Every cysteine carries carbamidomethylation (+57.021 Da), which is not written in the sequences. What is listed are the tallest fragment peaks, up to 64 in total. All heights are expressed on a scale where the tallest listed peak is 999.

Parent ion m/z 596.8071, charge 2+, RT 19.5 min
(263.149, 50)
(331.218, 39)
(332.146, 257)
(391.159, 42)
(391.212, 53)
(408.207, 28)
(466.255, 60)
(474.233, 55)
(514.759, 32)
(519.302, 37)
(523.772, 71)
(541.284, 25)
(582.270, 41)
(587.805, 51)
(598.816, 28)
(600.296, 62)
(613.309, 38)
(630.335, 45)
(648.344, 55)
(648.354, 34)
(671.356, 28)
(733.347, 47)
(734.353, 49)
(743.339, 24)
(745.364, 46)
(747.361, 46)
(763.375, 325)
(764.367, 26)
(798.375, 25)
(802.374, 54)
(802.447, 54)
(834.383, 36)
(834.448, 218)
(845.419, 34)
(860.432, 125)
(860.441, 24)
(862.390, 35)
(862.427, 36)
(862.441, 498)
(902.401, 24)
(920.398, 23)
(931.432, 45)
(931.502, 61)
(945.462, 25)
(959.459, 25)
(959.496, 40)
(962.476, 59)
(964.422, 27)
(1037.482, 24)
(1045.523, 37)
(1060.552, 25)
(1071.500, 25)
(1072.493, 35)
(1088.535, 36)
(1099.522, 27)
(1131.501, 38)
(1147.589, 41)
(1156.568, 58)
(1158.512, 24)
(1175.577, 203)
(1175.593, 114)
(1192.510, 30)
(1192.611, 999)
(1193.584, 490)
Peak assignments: {"931.502": "y7", "466.255": "y7^2", "802.447": "y6", "587.805": "prec-H2O^2", "747.361": "b6", "391.159": "b3", "331.218": "y2", "862.390": "b7", "671.356": "y5-H2O", "1060.552": "y8-H2O"}
Peptide call: NFEIKDDRR
Probability correct: 90%
Other possibilities: -
Modified residues: none
Calculated mass: 1191.5996 Da
Mass error: +0.0 ppm
Matched intensity: 8%
Bond coverage: 4 of 8
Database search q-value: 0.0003
Neutral mass: 1191.600 Da

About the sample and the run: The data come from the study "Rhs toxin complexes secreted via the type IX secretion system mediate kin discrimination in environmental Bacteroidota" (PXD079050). Organism: Chryseobacterium nematophagum. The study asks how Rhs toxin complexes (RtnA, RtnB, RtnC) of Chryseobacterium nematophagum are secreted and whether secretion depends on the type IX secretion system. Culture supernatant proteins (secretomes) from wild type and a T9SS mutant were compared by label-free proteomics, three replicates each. The sample: material: culture supernatant (secreted proteins); time: overnight culture; extract: TCA precipitation. Proteins were cut into peptides with trypsin. Tandem mass spectra were obtained on timsTOF HT.